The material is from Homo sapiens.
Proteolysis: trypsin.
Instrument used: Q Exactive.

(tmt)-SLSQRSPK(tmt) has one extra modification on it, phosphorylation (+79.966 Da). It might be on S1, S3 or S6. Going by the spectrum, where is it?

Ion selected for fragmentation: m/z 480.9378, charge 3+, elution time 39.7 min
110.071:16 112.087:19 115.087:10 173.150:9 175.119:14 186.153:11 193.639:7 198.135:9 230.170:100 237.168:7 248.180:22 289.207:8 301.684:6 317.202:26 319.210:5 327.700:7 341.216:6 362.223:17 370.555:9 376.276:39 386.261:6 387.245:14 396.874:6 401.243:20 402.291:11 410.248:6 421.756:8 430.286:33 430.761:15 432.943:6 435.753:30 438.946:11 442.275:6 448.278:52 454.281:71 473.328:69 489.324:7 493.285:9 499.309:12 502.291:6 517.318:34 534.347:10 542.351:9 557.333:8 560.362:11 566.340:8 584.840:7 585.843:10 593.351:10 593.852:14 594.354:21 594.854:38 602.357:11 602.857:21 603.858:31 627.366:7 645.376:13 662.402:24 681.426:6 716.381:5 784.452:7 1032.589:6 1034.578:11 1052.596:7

S6 is the modified position, so the peptide reads (tmt)-SLSQRS(ph)PK(tmt). b(5)^2 at 401.243, b(3) at 517.318 and b(4) at 645.376: consistent with S6, not with S3. The evidence from b(1) at 317.202, b(2) at 430.286 and b(3) at 517.318 fits S6 and not S1.

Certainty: almost certain, 99%
Peak identities: 112.087 is imm(R-NH3), 230.170 is intact tag, 237.168 is y(2)^2, 289.207 is a(1), 317.202 is b(1), 376.276 is y(1), 401.243 is b(5)^2, 402.291 is a(2), 430.286 is b(2), 435.753 is b(6)-H3PO4^2, 448.278 is p-H3PO4^3, 473.328 is y(2), 489.324 is a(3), 499.309 is b(3)-H2O, 517.318 is b(3), 542.351 is y(3)-H3PO4, 627.366 is b(4)-H2O, 645.376 is b(4), 784.452 is b(5)-NH3